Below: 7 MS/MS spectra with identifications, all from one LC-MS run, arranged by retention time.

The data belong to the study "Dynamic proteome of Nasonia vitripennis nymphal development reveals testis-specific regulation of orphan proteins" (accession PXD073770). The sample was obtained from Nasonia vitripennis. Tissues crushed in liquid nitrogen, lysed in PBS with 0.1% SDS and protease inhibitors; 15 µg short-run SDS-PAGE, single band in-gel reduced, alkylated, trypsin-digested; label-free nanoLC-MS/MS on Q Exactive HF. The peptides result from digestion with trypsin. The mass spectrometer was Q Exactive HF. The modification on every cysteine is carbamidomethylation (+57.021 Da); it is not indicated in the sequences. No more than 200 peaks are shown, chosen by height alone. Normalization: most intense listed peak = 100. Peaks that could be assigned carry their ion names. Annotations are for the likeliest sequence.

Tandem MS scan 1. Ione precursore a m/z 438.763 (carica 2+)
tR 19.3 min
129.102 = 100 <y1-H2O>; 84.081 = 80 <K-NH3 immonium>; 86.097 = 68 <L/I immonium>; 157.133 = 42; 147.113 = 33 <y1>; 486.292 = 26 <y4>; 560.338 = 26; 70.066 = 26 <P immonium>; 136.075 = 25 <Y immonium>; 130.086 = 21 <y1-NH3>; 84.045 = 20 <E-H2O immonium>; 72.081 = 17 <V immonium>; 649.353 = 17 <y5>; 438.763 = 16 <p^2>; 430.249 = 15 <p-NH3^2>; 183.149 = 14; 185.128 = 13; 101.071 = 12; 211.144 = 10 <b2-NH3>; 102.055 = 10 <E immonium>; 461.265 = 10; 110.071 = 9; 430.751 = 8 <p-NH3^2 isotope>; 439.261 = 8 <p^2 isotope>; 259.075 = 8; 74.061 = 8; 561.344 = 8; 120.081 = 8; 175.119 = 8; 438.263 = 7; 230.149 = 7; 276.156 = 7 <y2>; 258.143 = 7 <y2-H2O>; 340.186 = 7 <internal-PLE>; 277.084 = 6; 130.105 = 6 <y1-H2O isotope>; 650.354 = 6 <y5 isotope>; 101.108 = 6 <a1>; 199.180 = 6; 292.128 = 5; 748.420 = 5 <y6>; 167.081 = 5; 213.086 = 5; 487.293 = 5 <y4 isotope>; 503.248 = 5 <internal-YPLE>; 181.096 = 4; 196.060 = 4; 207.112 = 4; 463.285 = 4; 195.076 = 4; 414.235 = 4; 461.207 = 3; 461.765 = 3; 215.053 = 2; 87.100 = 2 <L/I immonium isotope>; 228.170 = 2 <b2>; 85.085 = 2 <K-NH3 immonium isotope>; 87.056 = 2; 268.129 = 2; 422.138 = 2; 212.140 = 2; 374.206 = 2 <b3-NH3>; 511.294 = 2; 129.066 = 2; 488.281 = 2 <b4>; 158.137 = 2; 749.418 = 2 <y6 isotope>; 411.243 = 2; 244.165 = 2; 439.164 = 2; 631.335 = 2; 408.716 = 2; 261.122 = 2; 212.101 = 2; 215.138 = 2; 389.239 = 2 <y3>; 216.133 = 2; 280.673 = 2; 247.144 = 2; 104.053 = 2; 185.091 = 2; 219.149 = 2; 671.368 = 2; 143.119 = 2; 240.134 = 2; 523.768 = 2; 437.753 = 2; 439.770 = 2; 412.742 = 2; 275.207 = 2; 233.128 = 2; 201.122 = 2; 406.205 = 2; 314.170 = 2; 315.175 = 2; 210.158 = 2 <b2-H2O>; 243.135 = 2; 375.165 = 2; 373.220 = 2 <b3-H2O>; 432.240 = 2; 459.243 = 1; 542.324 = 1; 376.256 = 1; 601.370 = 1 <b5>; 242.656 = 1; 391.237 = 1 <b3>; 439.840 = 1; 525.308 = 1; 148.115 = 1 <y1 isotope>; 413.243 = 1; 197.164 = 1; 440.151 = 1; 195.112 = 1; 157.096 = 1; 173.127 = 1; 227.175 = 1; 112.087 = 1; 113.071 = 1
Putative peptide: KVYPLEK - very strong
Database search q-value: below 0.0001
Residues the ladder does not order: none

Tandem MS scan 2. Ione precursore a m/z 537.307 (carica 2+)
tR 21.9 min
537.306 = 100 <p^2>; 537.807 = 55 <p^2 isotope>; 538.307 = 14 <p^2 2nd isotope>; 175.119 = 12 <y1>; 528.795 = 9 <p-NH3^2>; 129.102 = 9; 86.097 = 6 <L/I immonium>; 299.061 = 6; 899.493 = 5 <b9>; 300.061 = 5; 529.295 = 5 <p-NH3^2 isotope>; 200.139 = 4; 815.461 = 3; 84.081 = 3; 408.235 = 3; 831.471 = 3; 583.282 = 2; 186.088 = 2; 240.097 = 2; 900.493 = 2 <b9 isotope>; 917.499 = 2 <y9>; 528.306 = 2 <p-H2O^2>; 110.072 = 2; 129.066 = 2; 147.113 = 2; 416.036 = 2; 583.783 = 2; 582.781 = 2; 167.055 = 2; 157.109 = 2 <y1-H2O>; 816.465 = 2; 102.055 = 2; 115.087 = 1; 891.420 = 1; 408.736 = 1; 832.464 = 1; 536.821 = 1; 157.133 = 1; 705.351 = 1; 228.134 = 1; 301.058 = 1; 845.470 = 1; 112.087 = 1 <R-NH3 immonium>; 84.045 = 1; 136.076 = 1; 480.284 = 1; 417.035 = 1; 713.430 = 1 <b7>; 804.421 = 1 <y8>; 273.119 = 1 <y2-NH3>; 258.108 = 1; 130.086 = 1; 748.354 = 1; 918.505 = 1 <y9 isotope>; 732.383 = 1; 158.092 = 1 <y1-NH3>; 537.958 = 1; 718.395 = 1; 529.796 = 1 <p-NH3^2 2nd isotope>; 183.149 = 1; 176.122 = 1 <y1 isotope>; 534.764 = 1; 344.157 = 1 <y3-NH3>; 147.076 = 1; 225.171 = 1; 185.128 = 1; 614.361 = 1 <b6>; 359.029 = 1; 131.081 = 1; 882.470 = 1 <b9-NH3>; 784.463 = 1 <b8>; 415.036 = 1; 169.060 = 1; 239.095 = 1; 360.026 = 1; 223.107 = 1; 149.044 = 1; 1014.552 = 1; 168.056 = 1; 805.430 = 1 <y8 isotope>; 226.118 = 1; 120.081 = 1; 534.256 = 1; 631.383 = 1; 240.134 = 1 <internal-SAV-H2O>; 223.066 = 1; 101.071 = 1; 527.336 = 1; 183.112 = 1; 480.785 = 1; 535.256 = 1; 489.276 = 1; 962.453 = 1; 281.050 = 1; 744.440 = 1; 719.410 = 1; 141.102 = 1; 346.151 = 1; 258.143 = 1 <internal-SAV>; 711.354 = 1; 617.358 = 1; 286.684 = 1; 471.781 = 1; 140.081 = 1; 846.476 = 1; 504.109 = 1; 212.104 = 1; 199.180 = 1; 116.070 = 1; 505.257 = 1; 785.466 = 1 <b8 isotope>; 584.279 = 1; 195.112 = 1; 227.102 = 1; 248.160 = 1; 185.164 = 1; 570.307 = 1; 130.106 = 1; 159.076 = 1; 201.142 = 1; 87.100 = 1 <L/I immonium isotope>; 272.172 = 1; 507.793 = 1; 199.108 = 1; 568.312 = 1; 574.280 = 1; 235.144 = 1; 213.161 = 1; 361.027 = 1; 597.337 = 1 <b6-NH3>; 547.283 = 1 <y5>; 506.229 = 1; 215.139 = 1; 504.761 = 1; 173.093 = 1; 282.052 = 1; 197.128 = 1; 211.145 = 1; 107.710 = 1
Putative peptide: RISAVSVADR - very strong
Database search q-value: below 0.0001
Residues the ladder does not order: S3-V5
Probably mixed in: LAGESESNLR, charge 2, m/z 538.27; its peaks: b2 185.128, y4 489.276, y6 705.351, y8 891.420, y9 962.453

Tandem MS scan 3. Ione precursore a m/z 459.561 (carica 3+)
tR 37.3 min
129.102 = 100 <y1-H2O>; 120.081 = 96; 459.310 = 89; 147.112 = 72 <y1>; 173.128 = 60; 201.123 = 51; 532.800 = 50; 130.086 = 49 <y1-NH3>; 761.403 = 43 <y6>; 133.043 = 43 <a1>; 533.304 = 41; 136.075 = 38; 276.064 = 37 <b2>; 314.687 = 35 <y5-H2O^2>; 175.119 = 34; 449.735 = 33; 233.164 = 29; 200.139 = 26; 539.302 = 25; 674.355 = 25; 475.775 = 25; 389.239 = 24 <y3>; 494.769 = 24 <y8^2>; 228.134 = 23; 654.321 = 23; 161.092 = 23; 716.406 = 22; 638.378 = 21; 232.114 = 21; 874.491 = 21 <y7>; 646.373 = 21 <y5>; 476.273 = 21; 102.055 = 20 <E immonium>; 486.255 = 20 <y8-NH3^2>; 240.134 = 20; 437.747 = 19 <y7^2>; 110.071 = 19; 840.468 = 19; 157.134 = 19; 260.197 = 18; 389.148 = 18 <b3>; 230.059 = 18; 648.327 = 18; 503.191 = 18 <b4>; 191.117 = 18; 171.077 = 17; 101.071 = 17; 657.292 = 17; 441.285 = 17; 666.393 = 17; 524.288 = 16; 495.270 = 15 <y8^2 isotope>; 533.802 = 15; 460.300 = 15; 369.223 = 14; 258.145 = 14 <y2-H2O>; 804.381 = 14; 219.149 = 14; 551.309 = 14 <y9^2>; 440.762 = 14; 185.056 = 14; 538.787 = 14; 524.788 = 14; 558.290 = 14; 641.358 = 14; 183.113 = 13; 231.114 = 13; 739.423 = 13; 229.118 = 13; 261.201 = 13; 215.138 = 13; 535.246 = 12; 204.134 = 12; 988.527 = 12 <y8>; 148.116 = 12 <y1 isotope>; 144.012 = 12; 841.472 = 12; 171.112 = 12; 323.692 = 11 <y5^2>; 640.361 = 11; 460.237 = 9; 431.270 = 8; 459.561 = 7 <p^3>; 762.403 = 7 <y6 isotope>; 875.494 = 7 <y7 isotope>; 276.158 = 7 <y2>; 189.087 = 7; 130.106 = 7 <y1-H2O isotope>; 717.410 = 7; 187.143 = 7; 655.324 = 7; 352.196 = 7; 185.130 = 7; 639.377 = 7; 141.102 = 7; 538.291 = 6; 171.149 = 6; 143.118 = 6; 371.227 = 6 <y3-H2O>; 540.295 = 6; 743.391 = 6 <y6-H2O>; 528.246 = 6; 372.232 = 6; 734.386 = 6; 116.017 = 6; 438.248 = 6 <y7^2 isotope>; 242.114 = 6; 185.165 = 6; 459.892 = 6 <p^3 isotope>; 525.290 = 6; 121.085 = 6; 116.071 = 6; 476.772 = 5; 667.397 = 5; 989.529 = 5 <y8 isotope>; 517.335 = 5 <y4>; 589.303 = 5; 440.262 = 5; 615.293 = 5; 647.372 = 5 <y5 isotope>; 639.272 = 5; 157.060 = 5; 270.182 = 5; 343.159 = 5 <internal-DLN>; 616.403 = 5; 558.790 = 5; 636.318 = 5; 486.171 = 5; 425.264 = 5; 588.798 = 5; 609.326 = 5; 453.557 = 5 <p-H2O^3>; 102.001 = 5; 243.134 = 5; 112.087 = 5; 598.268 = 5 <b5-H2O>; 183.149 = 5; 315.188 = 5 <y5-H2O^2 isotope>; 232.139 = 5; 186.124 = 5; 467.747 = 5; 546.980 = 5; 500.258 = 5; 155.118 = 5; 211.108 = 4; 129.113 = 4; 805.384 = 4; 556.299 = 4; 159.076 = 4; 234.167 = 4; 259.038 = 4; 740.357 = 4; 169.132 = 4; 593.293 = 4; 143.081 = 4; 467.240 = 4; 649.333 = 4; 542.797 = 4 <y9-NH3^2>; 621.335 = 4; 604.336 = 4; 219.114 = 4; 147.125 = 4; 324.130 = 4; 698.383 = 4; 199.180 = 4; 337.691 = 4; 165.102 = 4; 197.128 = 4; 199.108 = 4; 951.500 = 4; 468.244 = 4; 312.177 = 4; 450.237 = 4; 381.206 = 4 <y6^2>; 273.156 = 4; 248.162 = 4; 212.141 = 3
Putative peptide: CDLNLDEKIEK - very strong
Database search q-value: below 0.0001
Residues the ladder does not order: C1-D2
Probably mixed in: TSAFQTTVNLHR, charge 3, m/z 458.91; its peaks: y1 175.119, b2 189.087, y2 312.177, y3 425.264, y4 539.302, y6 739.423, y7 840.468

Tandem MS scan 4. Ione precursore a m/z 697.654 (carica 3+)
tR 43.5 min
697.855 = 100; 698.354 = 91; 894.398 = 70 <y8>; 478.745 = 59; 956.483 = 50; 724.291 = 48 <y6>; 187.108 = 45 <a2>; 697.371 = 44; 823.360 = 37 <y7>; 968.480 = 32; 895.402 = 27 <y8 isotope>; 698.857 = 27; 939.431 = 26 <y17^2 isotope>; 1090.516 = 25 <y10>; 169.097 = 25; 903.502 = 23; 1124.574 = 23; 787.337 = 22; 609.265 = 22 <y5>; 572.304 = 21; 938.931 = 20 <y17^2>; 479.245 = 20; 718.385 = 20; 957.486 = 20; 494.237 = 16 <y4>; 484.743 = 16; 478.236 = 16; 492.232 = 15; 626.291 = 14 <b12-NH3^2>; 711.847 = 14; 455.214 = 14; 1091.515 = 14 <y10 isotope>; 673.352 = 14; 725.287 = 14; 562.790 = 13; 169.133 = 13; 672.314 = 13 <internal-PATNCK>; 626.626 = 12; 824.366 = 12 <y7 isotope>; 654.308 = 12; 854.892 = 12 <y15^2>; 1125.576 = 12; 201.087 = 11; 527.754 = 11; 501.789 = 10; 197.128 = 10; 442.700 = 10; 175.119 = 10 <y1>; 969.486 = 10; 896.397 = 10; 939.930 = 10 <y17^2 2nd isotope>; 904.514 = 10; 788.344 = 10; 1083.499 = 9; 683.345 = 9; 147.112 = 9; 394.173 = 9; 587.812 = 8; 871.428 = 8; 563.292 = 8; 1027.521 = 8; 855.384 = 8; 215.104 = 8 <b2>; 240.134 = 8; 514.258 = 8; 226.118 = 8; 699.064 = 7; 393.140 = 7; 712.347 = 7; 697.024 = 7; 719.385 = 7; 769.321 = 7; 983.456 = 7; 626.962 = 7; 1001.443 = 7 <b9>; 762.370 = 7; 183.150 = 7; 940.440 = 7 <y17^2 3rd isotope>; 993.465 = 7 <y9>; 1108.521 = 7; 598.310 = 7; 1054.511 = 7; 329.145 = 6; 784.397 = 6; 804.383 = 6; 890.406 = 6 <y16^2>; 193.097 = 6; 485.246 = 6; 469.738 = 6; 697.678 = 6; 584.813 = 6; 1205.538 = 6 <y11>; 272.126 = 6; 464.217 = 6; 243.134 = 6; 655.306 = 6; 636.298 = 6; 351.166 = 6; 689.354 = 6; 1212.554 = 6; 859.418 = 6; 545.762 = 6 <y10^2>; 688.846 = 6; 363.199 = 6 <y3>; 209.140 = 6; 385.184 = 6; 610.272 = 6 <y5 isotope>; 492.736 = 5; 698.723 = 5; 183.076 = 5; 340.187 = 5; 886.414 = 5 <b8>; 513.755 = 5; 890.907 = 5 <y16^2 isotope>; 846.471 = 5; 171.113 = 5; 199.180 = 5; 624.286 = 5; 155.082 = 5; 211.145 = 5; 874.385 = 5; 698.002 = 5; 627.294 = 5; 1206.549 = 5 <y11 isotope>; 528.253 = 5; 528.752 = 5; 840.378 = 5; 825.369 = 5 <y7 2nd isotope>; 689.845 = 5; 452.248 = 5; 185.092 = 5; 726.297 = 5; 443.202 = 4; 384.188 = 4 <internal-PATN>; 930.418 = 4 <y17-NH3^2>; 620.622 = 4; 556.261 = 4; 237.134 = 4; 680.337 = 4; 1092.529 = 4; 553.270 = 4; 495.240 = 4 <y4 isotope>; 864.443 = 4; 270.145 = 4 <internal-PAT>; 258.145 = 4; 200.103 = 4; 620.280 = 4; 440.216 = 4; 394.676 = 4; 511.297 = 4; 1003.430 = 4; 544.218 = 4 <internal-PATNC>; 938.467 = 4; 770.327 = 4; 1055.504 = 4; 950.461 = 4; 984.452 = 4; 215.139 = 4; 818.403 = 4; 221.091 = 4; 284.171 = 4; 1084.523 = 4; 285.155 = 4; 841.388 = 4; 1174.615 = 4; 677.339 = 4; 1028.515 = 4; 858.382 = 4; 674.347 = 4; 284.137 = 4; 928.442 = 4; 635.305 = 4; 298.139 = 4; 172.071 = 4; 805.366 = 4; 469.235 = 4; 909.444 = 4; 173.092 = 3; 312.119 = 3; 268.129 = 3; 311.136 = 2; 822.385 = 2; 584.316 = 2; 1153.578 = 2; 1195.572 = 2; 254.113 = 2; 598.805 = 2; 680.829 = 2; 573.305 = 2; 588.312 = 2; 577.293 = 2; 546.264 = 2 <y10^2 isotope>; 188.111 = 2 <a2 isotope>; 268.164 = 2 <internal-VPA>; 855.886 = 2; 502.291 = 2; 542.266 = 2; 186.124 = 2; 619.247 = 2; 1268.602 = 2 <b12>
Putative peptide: DVPATNCKDPVAVDDMTSR - very strong
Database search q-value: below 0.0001
Residues the ladder does not order: D1-V2, T5-K8, T17-S18

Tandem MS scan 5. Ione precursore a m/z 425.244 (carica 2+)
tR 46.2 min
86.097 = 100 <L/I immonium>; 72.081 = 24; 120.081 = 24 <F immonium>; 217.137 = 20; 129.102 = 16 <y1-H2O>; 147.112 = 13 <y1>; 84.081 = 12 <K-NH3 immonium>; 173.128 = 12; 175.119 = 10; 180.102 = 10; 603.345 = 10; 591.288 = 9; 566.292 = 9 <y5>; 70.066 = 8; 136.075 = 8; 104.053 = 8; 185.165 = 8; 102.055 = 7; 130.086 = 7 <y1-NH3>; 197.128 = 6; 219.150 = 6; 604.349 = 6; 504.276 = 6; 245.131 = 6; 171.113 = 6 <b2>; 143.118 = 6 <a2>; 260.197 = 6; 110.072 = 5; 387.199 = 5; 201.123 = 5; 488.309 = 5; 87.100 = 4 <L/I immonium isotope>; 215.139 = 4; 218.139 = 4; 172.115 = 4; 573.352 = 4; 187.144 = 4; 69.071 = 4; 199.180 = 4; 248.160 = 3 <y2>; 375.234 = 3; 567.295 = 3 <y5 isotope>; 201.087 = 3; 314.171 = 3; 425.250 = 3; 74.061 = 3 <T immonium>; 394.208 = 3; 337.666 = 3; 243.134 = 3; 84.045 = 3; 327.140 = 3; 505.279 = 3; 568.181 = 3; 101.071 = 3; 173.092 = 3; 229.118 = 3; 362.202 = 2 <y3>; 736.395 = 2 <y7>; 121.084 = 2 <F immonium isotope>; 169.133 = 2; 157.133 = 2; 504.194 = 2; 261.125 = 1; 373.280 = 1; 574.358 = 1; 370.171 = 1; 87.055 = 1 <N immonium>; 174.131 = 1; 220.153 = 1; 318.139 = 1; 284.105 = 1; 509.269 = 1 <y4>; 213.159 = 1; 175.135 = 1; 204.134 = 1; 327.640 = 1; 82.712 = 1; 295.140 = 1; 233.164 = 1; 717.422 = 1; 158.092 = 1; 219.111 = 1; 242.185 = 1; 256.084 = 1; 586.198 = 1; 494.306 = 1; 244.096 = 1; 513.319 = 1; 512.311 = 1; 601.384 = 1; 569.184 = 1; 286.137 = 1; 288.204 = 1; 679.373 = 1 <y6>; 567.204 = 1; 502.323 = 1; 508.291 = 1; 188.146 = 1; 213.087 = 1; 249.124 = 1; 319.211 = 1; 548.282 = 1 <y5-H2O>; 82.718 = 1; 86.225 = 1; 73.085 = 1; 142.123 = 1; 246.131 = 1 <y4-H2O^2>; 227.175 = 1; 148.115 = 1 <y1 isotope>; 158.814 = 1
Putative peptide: LGIGFNTK - very strong
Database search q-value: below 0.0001
Residues the ladder does not order: none

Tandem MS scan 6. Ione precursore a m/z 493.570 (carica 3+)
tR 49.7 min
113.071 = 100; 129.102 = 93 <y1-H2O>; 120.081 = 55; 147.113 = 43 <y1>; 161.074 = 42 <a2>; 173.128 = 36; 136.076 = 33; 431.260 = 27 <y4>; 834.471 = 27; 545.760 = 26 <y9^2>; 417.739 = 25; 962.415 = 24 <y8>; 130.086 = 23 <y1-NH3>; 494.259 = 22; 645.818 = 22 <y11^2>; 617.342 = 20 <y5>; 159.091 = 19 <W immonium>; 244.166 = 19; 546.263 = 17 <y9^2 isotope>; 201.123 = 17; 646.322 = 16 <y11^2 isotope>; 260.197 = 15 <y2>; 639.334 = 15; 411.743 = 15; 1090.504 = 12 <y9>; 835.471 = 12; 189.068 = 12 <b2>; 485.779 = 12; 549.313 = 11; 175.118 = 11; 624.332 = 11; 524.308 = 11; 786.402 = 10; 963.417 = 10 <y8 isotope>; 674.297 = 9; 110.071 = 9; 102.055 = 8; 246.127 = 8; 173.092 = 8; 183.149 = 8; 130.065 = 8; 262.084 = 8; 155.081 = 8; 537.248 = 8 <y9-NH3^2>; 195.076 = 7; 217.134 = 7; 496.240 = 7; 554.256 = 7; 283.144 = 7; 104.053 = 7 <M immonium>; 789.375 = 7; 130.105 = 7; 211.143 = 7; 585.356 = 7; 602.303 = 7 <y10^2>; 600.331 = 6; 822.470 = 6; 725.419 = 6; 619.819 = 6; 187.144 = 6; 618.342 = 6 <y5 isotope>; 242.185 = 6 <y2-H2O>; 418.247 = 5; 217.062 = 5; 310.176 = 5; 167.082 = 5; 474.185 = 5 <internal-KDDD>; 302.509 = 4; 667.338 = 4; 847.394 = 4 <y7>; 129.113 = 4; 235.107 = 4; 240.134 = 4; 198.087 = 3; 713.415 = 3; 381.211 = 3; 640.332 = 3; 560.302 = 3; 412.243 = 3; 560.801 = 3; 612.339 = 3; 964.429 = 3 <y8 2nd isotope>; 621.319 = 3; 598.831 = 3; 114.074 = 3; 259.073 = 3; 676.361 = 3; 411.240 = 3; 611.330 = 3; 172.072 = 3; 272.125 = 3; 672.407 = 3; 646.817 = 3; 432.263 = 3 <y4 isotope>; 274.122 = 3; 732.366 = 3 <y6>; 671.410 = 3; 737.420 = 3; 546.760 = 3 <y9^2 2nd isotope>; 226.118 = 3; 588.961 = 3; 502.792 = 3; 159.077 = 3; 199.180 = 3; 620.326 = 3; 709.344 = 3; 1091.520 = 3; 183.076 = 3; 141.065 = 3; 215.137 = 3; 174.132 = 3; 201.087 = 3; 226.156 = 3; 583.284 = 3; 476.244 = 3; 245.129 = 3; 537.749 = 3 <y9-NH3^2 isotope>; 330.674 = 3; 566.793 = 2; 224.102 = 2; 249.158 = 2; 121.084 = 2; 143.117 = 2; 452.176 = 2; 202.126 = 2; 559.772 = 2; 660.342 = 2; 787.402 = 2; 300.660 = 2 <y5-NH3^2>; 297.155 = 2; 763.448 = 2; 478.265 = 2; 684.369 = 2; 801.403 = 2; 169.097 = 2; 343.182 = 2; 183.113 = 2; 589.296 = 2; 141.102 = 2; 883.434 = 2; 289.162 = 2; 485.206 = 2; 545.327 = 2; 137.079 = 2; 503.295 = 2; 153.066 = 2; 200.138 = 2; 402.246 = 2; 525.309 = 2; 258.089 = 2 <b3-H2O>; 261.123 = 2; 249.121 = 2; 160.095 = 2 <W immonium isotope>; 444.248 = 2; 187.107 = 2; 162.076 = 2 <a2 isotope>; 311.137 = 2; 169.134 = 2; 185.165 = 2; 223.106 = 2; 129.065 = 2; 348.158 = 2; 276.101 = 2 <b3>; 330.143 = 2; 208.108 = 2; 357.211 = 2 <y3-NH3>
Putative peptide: GMSLKDDDWGNIK - very strong
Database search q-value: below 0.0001
Residues the ladder does not order: G1-M2, G10-N11
Probably mixed in: M[Oxidation]NVDGLPLKDSFK, charge 3, m/z 493.92; its peaks: b2 262.084, y3 381.211, y4 496.240, y5 624.332, y6 737.420, y7 834.471

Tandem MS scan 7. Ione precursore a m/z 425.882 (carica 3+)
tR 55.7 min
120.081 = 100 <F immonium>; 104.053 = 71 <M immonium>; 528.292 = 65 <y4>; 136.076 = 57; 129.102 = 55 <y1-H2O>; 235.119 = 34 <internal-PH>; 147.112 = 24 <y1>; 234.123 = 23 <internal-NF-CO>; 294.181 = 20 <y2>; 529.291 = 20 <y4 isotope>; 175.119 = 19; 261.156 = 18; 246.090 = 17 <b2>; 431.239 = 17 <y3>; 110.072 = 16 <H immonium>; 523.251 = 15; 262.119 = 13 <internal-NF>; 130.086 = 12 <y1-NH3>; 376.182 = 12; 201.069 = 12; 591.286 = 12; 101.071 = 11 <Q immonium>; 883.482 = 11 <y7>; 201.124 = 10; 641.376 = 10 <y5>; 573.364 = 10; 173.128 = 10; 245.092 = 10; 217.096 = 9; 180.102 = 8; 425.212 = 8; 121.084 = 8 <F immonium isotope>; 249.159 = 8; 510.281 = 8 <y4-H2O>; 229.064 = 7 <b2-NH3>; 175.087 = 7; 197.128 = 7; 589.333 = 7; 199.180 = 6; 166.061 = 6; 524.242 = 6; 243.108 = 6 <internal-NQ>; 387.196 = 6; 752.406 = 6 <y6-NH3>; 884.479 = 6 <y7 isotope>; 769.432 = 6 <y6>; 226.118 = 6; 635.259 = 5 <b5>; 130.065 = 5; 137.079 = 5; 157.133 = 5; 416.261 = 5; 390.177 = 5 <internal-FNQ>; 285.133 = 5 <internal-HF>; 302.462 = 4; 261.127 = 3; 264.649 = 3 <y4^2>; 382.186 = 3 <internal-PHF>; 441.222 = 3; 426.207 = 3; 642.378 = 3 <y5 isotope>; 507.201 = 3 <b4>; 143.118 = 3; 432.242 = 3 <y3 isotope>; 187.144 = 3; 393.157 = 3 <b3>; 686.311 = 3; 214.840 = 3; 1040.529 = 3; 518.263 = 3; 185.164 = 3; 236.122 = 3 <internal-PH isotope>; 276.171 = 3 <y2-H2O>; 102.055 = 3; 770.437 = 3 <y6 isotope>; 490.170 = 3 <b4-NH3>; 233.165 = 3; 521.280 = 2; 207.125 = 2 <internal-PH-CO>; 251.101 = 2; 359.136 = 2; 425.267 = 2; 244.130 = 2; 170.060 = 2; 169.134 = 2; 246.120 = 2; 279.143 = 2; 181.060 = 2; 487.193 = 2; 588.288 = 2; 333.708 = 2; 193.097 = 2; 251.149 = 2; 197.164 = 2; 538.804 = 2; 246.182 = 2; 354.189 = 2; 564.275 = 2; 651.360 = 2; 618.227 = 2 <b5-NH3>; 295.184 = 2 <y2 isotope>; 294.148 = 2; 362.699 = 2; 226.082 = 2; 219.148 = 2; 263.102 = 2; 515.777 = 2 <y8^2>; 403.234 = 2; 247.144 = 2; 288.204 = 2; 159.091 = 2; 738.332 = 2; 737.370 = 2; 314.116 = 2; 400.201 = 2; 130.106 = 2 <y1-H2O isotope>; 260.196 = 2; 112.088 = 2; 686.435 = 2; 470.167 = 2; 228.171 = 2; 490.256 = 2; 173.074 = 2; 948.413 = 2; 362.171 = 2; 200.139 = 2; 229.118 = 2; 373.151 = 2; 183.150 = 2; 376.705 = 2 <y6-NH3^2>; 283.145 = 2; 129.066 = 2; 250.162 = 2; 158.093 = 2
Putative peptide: MNFNQLPHFK - very strong
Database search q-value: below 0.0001
Residues the ladder does not order: M1-N2